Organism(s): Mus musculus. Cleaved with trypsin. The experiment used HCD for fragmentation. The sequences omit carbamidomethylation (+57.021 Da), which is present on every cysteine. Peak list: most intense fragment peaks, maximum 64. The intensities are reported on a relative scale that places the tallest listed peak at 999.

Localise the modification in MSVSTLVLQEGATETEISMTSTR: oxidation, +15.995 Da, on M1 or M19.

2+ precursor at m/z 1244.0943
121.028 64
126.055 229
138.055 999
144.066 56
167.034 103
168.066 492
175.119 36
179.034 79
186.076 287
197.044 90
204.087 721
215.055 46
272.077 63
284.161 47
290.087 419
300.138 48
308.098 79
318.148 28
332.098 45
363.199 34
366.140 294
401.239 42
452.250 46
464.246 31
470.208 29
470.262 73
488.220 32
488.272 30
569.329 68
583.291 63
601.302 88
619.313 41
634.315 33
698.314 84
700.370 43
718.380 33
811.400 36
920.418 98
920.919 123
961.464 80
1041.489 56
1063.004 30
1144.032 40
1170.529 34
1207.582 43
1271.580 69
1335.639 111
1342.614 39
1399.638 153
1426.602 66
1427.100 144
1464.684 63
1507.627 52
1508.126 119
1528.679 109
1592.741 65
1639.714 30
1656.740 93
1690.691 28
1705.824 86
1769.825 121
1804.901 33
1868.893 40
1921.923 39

The site of modification is M19; the peptide is MSVSTLVLQEGATETEISM[+15.9949]TSTR. Agreement with y13 at 1399.638, y14 at 1528.679 and y16 at 1769.825 is found for M19 but not for M1.

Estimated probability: 90%
Peak labels: 175.12 -> y1; 300.14 -> b3-H2O; 318.15 -> b3; 363.20 -> y3; 464.25 -> y4; 488.22 -> b5-H2O; 601.30 -> b6-H2O; 619.31 -> b6; 634.32 -> y6-CH4SO; 698.31 -> y6; 700.37 -> b7-H2O; 718.38 -> b7; 811.40 -> y7; 1041.49 -> y9; 1170.53 -> y10; 1207.58 -> y11-CH4SO; 1271.58 -> y11; 1335.64 -> y13-CH4SO; 1342.61 -> y12; 1399.64 -> y13; 1464.68 -> y14-CH4SO; 1528.68 -> y14; 1592.74 -> y15-CH4SO; 1639.71 -> y15-NH3; 1656.74 -> y15; 1705.82 -> y16-CH4SO; 1769.83 -> y16; 1804.90 -> y17-CH4SO; 1868.89 -> y17